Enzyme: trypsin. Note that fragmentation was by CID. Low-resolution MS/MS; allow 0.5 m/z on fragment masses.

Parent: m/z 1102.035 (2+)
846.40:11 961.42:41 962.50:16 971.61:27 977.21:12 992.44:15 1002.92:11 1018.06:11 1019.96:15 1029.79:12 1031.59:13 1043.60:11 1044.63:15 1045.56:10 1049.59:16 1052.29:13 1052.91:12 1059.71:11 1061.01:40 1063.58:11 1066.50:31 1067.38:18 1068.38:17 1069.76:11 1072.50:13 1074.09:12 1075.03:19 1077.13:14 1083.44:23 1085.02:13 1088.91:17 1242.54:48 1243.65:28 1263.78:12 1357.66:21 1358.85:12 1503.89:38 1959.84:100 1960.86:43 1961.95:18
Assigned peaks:
y12: 1242.54
y13: 1357.66
b7: 846.40
b8: 961.42
b18: 1959.84
b8 13C: 962.50
y12 13C: 1243.65
y13 13C: 1358.85
b18 13C: 1960.86
Best candidate: VC[Carbamidomethyl]C[Carbamidomethyl]LSILDPGDSDIITTVPQ (prob. 60%); anything else (prob. 40%)